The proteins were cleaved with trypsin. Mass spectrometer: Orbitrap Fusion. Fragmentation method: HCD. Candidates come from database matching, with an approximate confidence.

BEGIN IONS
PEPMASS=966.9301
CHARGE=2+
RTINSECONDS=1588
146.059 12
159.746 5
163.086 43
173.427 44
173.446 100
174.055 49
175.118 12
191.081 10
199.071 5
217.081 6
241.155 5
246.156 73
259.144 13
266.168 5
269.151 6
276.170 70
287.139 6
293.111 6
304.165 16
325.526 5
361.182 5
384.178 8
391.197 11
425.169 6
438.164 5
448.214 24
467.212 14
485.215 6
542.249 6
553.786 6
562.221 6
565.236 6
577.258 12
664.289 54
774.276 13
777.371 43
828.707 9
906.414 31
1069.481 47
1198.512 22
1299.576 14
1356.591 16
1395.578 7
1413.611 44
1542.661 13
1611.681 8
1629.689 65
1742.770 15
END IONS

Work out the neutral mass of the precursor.
Evaluating 2 × (m/z − 1.00728) gives 1931.846 Da.

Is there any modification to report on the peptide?
Yes. Modification list: oxidation to kynurenine on W1.

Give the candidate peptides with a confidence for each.
W[Trp->Kynurenin]ISEGGTEYEISESDAR
Certainty: strong, 90%

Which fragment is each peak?
175.118 y1
246.156 y2
361.182 y3
448.214 y4
664.289 y6
777.371 y7
906.414 y8
1069.481 y9
1198.512 y10
1299.576 y11
1413.611 y13
1542.661 y14
1629.689 y15
1742.770 y16
304.165 b2
391.197 b3
577.258 b5
1356.591 b12
1611.681 y15-H2O
163.086 a1
276.170 a2
199.071 internal SE-H2O
217.081 internal SE
293.111 internal EY

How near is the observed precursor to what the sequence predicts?
The theoretical value, m/z 966.9265, yields a relative error of +3.7 ppm.

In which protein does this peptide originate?
Heat shock protein 90 (Heat shock protein HtpG)(High temperature protein G) (htpG, Q18D10), residues 152 to 168.